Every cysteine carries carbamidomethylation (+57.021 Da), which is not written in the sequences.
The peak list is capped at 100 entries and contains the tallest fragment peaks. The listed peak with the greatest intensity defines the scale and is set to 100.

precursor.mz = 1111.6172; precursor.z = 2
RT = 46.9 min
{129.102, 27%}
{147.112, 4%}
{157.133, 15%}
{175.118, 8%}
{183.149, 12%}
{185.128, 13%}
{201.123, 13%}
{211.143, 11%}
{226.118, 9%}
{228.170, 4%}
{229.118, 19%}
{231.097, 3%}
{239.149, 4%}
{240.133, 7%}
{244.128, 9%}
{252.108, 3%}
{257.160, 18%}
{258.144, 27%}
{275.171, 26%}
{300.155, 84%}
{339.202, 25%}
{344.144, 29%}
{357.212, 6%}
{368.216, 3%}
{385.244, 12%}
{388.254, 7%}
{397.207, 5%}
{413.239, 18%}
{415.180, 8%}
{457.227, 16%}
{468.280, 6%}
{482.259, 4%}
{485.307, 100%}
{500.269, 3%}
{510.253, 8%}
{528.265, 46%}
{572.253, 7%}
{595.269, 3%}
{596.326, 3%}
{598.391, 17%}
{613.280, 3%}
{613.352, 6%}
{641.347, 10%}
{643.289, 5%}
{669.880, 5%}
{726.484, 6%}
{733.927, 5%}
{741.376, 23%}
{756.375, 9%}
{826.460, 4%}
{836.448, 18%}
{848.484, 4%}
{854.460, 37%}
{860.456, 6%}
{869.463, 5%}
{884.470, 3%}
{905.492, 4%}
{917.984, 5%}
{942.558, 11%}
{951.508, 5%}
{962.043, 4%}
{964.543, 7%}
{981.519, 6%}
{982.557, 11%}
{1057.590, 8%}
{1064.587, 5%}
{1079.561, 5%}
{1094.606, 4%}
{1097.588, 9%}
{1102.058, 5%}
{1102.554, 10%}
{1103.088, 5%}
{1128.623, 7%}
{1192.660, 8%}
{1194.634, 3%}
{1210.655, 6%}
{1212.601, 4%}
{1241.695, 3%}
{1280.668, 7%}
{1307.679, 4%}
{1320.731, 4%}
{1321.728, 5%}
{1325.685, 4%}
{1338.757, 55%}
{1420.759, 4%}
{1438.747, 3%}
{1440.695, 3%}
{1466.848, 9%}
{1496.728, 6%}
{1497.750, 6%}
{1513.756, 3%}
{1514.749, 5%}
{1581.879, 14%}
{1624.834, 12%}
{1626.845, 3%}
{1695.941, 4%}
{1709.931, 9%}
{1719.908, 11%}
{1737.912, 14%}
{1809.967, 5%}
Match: ALDIDLDKPLADSEKLPIQK (0.99)
PTMs: none
Chemical formula: C99H168N24O33
From protein: AP-3 complex subunit delta-1 (AP3D1, O14617)
Location: 801-820
Organism: Homo sapiens
Marked peaks: 147.112 y(1), 275.171 y(2), 388.254 y(3), 485.307 y(4), 598.391 y(5), 726.484 y(6), 942.558 y(8), 1057.590 y(9), 1128.623 y(10), 1241.695 y(11), 1338.757 y(12), 669.880 y(12)++, 1466.848 y(13), 733.927 y(13)++, 1581.879 y(14), 905.492 y(16)++, 962.043 y(17)++, 185.128 b(2), 300.155 b(3), 413.239 b(4), 528.265 b(5), 641.347 b(6), 756.375 b(7), 884.470 b(8), 981.519 b(9), 1094.606 b(10), 1280.668 b(12), 1496.728 b(14), 1624.834 b(15), 1737.912 b(16), 869.463 b(16)++, 917.984 b(17)++, 129.102 y(1)-H2O, 257.160 y(2)-H2O, 258.144 y(2)-NH3, 468.280 y(4)-NH3, 1321.728 y(12)-NH3, 510.253 b(5)-H2O, 1719.908 b(16)-H2O, 860.456 b(16)-H2O++, 157.133 a(2), 385.244 a(4), 500.269 a(5), 613.352 a(6), 1709.931 a(16), 183.149 int(PL-CO), 201.123 int(LD-CO), 211.143 int(PL), 229.118 int(LD), 244.128 int(DK), 339.202 int(PIQ), 344.144 int(DID), 357.212 int(LDK), 397.207 int(PLAD), 457.227 int(LDID), 613.280 int(PLADSE)

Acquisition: The sample under study is from Homo sapiens. Proteins were digested with trypsin. Fragmentation method: HCD.